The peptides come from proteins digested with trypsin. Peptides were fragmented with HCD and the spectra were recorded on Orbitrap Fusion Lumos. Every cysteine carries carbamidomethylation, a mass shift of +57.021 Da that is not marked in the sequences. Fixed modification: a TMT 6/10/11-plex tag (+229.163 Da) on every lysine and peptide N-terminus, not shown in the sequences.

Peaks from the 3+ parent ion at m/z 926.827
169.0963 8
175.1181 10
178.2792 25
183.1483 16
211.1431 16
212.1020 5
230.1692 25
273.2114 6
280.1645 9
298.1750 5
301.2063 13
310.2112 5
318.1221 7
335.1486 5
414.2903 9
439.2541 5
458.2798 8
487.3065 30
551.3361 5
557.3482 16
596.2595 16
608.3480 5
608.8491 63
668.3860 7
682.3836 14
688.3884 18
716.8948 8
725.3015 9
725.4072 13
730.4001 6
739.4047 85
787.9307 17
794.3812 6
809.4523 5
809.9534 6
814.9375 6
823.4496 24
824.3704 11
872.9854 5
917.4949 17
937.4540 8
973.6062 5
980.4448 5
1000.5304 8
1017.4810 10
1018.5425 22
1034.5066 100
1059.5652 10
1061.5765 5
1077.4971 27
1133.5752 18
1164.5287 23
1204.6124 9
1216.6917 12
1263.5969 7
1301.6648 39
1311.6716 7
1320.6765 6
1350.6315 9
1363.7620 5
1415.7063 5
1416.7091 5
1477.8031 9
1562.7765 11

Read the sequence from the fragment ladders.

For precursor m/z 926.827 and charge 3+: neutral mass 2777.459 Da.

The y-ion series, read from the C-terminus, with a start of 19.018 (water plus a proton):
y1 175.1181: +156.1003 = R
y2 335.1486: +160.0305 = C(+57.02)
y4 596.2595: +261.1109 = a gap (could be F + N, in either order)
y5 725.3015: +129.0420 = E
y6 824.3704: +99.0689 = V
y7 937.4540: +113.0836 = L/I
y8 1034.5066: +97.0526 = P
y9 1133.5752: +99.0686 = V
y10 1204.6124: +71.0372 = A
y11 1301.6648: +97.0524 = P
y12 1415.7063: +114.0415 = N
y13 1562.7765: +147.0702 = F
Interval from the last y ion to the full peptide (MH+): 1215.69 = a gap of unknown composition

b series, read from the N-terminus, beginning at a proton (1.007):
b1 301.2063: +300.1990 = A with the terminal +229.16
b2 414.2903: +113.0840 = L/I
b 973.6062: +559.3159 = a gap of unknown composition
b 1216.6917: +243.0855 = a gap (could be D + Q, or E + N, or G + W, in either order)
b 1363.7620: +147.0703 = F
b 1477.8031: +114.0411 = N

What the steps support is AL[559.3159 Da][243.0855 Da]FNPAVPLVE[261.1109 Da]CR; they leave the rest open. Each L may be isoleucine.

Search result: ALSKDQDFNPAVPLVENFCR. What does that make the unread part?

559.3159 = SK[TMT6plex]D (calculated 559.317)
243.0855 = QD (calculated 243.086)
261.1109 = NF (calculated 261.111)
Calculated mass 2777.458 Da; observed 2777.459 Da.

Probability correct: 0.99
Assignments: y8 at 1034.5066, b9++ at 739.4047, b7++ at 608.8491, y11 at 1301.6648, b5++ at 487.3065, intact tag at 230.1692, b11++ at 823.4496, y9 at 1133.5752, b10++ at 787.9307, int(PL) at 211.1431, y4 at 596.2595, int(PL-CO) at 183.1483, b8++ at 682.3836, b1 at 301.2063, b7 at 1216.6917, y6 at 824.3704, y13 at 1562.7765, y8-NH3 at 1017.4810, y1 at 175.1181, y10 at 1204.6124, b9 at 1477.8031, y5 at 725.3015, b2 at 414.2903, y7 at 937.4540, int(PA) at 169.0963, y2-NH3 at 318.1221, b11-NH3++ at 814.9375, a1 at 273.2114, b9-H2O++ at 730.4001, int(VPL) at 310.2112, y12 iso1 at 1416.7091, b5 at 973.6062, y12 at 1415.7063, int(PLVE) at 439.2541, b6++ at 551.3361, y2 at 335.1486, int(NP) at 212.1020, b8 at 1363.7620, b12++ at 872.9854